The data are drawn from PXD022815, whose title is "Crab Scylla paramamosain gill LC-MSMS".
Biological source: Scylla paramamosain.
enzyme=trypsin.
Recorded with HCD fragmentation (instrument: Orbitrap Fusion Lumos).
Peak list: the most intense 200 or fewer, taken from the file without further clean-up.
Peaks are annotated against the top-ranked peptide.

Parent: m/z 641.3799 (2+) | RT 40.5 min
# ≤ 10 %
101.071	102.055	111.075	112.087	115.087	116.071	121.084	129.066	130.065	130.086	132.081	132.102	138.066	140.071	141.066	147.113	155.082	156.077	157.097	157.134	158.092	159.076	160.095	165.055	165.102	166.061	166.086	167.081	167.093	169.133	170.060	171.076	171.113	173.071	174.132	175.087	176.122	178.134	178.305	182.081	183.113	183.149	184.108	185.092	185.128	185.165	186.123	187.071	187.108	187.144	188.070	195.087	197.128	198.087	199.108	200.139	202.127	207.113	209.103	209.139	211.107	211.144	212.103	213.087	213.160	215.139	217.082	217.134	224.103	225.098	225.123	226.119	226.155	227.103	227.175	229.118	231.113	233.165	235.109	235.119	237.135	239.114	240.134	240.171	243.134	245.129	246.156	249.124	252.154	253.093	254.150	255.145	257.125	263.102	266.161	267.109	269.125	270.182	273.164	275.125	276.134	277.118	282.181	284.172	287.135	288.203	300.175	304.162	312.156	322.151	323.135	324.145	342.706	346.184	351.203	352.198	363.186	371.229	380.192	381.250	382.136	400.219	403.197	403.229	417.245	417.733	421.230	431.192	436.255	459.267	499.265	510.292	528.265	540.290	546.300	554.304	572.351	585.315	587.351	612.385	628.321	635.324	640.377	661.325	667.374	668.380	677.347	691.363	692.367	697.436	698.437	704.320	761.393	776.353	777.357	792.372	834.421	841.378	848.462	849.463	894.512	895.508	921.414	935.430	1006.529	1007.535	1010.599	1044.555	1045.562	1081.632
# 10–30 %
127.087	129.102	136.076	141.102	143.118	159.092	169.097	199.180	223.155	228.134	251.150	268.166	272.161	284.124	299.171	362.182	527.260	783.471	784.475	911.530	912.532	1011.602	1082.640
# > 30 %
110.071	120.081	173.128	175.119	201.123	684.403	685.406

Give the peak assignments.
175.119 (y1), 304.162 (y2), 417.245 (y3), 587.351 (y5), 684.403 (y6), 342.706 (y6(2+)), 783.471 (y7), 911.530 (y8), 1010.599 (y9), 1081.632 (y10), 201.123 (b2), 272.161 (b3), 371.229 (b4), 158.092 (y1-NH3), 287.135 (y2-NH3), 400.219 (y3-NH3), 667.374 (y6-NH3), 183.113 (b2-H2O), 254.150 (b3-H2O), 173.128 (a2), 268.166 (internal VPA), 299.171 (internal AVQ), 381.250 (internal PAVI), 510.292 (internal PAVIE), 101.071 (imm(Q)), 102.055 (imm(E)), 112.087 (imm(R-NH3)), 174.132 (a2+i), 176.122 (y1+i), 202.127 (b2+i), 273.164 (b3+i), 300.175 (internal AVQ+i)

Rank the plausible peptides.
SIAVQVPAVIER
Confidence: firm

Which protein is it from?
Ig-like domain-containing protein (O3P69_003643, A0AAW0UIV5), residues 1903 to 1914.

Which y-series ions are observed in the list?
y1, y2, y3, y5, y6, y7, y8, y9 and y10.

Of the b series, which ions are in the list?
b2, b3 and b4.